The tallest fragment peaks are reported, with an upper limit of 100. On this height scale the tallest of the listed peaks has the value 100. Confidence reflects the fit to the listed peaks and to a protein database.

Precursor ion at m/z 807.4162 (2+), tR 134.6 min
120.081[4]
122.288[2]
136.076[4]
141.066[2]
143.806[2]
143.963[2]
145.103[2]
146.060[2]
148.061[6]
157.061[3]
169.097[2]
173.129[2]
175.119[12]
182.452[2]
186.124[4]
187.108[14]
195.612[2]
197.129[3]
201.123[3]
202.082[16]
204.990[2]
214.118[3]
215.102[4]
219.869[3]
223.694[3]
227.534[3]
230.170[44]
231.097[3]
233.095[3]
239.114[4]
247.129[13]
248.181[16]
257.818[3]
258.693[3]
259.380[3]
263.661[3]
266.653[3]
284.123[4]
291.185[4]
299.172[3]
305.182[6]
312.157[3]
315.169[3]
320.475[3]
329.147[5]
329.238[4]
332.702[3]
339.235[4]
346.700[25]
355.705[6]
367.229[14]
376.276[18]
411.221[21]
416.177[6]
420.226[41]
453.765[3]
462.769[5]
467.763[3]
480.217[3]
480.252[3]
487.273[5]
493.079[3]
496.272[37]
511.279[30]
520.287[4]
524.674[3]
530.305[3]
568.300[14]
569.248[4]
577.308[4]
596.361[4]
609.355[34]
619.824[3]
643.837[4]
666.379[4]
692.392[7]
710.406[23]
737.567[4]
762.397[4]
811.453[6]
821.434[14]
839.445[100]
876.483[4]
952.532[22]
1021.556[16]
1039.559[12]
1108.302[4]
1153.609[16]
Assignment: (+229.16)-HELTEISNVDVE, probability 99%
Modifications: a TMT 6/10/11-plex tag on the N-terminus
Chemical formula: C66[13C]4H113N16[15N]O26
Protein match: Neuroblast differentiation-associated protein AHNAK (AHNAK, Q09666)
Species: Homo sapiens
Observed mass: 1612.818 Da
Identified fragments: y1 +E (148.061) | y2 +V (247.129) | b1 +(+229.16)-H (367.229) | b2 +E (496.272) | b3 +L (609.355) | b4 +T (710.406) | b5 +E (839.445) | b6 +I (952.532) | b7 +S (1039.559) | b7^2 (520.287) | b8 +N (1153.609) | b8^2 (577.308) | b4-H2O (692.392) | b5-H2O (821.434) | b6-H2O^2 (467.763) | b7-H2O (1021.556) | b7-H2O^2 (511.279) | b8-H2O^2 (568.300) | a1 (339.235) | a5 (811.453) | internal-IS-CO (173.129) | internal-NV-CO (186.124) | internal-VD-CO (187.108) | internal-IS (201.123) | internal-SN (202.082) | internal-NV (214.118) | internal-VD (215.102) | internal-TE (231.097) | internal-ISN (315.169) | internal-NVD (329.147) | internal-SNVD (416.177) | tag ion (230.170)

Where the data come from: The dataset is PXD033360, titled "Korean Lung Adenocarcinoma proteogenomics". The biological material was derived from Homo sapiens. The sample: material: lung tissue; clinical group: never-smoker lung adenocarcinoma without EGFR or ALK alteration; extract: tryptic peptides, high-pH reversed-phase fraction, global proteome; fraction: 8. Proteins were subjected to digestion with trypsin. The mass spectrometer used was Q Exactive, with HCD as the fragmentation method.